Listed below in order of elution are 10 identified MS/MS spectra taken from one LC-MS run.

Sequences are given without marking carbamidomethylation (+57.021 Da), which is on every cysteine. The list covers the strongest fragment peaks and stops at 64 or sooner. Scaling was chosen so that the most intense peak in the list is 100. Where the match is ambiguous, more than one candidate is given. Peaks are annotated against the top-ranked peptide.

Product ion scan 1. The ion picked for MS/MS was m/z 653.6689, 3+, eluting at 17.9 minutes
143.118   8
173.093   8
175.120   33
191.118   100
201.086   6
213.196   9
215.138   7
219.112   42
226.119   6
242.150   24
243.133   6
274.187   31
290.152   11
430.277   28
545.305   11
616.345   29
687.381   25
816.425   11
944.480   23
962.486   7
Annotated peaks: y1 +R 175.120, y4 +AAL 430.277, y5 +D 545.305, y6 +A 616.345, y7 +A 687.381, y8 +E 816.425, y10 +GA 944.480, b3 +AGL 242.150, internal AE-CO 173.093, internal AE 201.086, internal LE-CO 215.138, internal LE 243.133
Possible sequences:
* AGLEGSKEDKGAEAADAALR (confidence 90%)
Mods: none
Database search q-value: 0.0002
From protein: 6,7-dimethyl-8-ribityllumazine synthase (ribH, A0ACD4B305)
Position in protein: 128-147

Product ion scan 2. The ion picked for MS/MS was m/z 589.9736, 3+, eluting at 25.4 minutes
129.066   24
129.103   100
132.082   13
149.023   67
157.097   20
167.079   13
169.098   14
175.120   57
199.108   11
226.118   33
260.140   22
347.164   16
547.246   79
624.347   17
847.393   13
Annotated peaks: y1 +R 175.120, y3 +GD 347.164, y5 +AE 547.246, y8 +SNV 847.393, b2 +GV 157.097, b7 624.347, a2 129.103, internal GA 129.066, internal AP 169.098, internal PGA 226.118
Possible sequences:
* GVNKPGAPSLSNVAEGDR (confidence 90%)
Mods: none
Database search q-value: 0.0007
From protein: Tandem-95 repeat protein (F6W70_12105, A0AAD3ZXL3)
Position in protein: 1746-1763

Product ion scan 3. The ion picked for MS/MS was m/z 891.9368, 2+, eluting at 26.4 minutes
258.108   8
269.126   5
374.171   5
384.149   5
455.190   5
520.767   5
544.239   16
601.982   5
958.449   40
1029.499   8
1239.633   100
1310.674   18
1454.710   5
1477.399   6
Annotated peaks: y10 958.449, y11 +A 1029.499, y13 +PI 1239.633, y14 +A 1310.674, y16 +GS 1454.710, b3 +ADA 258.108, b7 544.239, b6-H2O 455.190
Possible sequences:
* ADAAGSAPIAPASASPSRDA (confidence 90%)
Mods: none
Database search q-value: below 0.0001

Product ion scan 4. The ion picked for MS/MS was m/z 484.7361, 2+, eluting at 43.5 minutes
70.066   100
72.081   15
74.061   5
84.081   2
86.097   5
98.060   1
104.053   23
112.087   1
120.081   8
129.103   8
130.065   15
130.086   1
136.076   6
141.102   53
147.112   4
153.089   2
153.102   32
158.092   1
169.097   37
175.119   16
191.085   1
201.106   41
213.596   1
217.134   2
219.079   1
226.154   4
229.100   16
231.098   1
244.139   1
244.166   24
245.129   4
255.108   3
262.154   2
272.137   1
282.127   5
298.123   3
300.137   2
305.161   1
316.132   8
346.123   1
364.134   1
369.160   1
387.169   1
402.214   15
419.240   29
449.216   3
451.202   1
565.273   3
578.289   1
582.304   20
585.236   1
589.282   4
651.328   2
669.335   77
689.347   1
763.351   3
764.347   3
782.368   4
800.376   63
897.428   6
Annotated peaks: y1 +R 175.119, y3 +PF 419.240, y4 +Y 582.304, y5 +S 669.335, y6 +M 800.376, y7 +P 897.428, y7²⁺ 449.216, b2 +AP 169.097, b3 +M 300.137, b4 +S 387.169, y1-NH3 158.092, y2-NH3 305.161, y3-NH3 402.214, y4-NH3 565.273, y5-H2O 651.328, y6-H2O 782.368, b3-H2O 282.127, b4-H2O 369.160, a2 141.102, internal MS-CO 191.085, internal PM-CO 201.106, internal PF-CO 217.134, internal MS 219.079, internal PM 229.100, internal PF 245.129, internal PMS-H2O 298.123, internal PMS 316.132, imm(P) 70.066, imm(M) 104.053, imm(R-NH3) 112.087, imm(F) 120.081, imm(Y) 136.076
Possible sequences:
* APMSYPFR (confidence 99%)
Mods: none
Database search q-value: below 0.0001
From protein: 4-aminobutyrate aminotransferase (gabT, A0A4Y4B4Y3)
Position in protein: 198-205

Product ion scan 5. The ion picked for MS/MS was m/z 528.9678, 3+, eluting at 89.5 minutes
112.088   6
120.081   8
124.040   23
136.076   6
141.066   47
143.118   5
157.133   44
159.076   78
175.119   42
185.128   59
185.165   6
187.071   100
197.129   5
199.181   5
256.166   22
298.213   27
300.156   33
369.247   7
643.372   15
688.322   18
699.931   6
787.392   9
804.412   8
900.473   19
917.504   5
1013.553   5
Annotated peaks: y1 +R 175.119, y6 804.412, y7 +L 917.504, y11²⁺ 643.372, b2 +GE 187.071, b3 +L 300.156, y5-NH3 688.322, y6-NH3 787.392, y7-NH3 900.473, y8-NH3 1013.553, a2 159.076, internal LA-CO 157.133, internal LA 185.128, internal ALA 256.166, internal LAL 298.213, internal LALA 369.247, imm(R-NH3) 112.088
Possible sequences:
* GELALAILVENMRR (confidence 90%)
Mods: none
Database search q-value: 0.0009

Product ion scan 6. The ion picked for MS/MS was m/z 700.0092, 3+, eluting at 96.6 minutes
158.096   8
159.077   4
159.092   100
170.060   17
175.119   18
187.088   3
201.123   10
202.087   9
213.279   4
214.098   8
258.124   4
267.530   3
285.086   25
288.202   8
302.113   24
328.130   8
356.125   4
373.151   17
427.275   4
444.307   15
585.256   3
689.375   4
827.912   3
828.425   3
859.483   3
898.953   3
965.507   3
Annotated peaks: y1 +R 175.119, y2 +L 288.202, y3 +R 444.307, y13²⁺ 827.912, y15²⁺ +AA 898.953, b2 +WD 302.113, b3 +A 373.151, y3-NH3 427.275, y5-NH3 689.375, y7-NH3 965.507, internal GT 159.077, internal AW 258.124, imm(W) 159.092
Possible sequences:
* WDAAWAEQGTYLFDRLR (confidence 90%)
Mods: none
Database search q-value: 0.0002
From protein: Valine--tRNA ligase (valS, A0AAD3X5E4)
Position in protein: 24-40

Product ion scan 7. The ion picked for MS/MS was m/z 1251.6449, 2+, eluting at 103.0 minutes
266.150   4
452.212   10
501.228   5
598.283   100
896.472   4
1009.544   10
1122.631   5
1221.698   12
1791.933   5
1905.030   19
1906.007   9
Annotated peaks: y6 501.228, y7 +P 598.283, b8 896.472, b9 +I 1009.544, b10 +L 1122.631, b11 +V 1221.698, b17 1791.933, b18 +L 1905.030, internal PPA 266.150, internal PPAGE 452.212
Possible sequences:
* ILDAAQFHILVTEGPDALPPAGEGA (confidence 90%)
Mods: none
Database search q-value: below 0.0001

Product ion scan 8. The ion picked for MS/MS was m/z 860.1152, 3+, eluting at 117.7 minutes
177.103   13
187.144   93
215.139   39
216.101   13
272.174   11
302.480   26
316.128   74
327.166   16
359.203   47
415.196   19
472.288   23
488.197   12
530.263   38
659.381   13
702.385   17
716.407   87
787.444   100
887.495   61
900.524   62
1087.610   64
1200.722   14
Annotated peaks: y3 +PSR 359.203, y4 +I 472.288, y6 +TE 702.385, y8 +GK 887.495, y10 +TV 1087.610, b2 +TL 215.139, b4 +WE 530.263, a2 187.144, internal WE 316.128, internal WEV 415.196
Possible sequences:
* TLWEVVSDGLDYITVGKTEIPSR (confidence 90%)
Mods: none
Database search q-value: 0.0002
From protein: Energy-dependent translational throttle protein EttA (ettA, A0ACD4B1E5)
Position in protein: 402-424

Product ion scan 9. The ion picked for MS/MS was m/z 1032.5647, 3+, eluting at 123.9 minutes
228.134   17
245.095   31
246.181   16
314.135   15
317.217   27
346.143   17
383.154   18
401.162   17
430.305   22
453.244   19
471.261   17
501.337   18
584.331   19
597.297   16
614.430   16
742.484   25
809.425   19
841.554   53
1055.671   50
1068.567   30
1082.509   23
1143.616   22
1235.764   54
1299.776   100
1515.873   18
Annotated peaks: y2 +VK 246.181, y3 +A 317.217, y4 +L 430.305, y5 +A 501.337, y6 +I 614.430, y7 +Q 742.484, y8 +V 841.554, y10 +TL 1055.671, y12 +PM[Oxidation] 1299.776, b5 471.261, b6 +I 584.331, b10 1068.567, b5-H2O 453.244, b8-NH3 809.425, internal NL 228.134, internal PM[Oxidation] 245.095, internal EPS 314.135, internal PM[Oxidation]T 346.143
Possible sequences:
* LANTAIQNLEPSESLTNPM[Oxidation]TLVQIALAVK (confidence 90%)
Mods: oxidation on M19
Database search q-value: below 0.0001

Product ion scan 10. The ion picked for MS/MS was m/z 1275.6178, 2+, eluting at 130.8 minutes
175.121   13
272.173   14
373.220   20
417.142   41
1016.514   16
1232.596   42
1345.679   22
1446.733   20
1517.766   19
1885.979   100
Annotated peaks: y1 +R 175.121, y2 +P 272.173, y3 +T 373.220, y8 1016.514, y10 +TD 1232.596, y11 +L 1345.679, y12 +T 1446.733, y13 +A 1517.766, y17 1885.979, b3 +DDW 417.142
Possible sequences:
* DDWFTPSALATLTDQEWTVTPR (confidence 90%)
Mods: none
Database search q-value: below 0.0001

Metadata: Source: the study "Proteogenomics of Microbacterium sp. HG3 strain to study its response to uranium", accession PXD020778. Source species: Microbacterium sp. The proteins underwent trypsin digestion. Spectra from Q Exactive HF.